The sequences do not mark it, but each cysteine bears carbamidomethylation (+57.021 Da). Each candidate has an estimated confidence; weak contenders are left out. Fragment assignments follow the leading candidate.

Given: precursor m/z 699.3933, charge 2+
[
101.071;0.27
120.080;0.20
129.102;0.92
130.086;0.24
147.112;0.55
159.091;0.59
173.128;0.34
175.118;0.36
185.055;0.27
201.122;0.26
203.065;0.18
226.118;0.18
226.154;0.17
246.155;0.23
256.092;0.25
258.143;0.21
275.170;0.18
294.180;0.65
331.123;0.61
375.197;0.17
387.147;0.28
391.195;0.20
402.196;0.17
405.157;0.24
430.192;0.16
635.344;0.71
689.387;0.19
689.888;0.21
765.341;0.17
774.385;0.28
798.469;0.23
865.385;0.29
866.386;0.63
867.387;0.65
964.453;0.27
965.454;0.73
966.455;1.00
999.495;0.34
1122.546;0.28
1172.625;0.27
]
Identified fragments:
y1 +K: 147.11
y2 +Q: 275.17
y11: 1172.63
y12^2 +P: 635.34
b2 +KP: 226.15
y1-H2O: 129.10
y1-NH3: 130.09
y2-NH3: 258.14
immonium Q: 101.07
ID: KPPVLTMADAVQK (fairly confident)
Theoretical neutral mass: 1396.7748 Da | Error: -2.0 ppm | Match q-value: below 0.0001 | Species: Sparus aurata | Order taken from the database: P3-V11

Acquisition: Species of origin: Sparus aurata. The sample: material: skin mucus; treatment: hypoxia. The digesting enzyme was trypsin. Recorded on Q Exactive.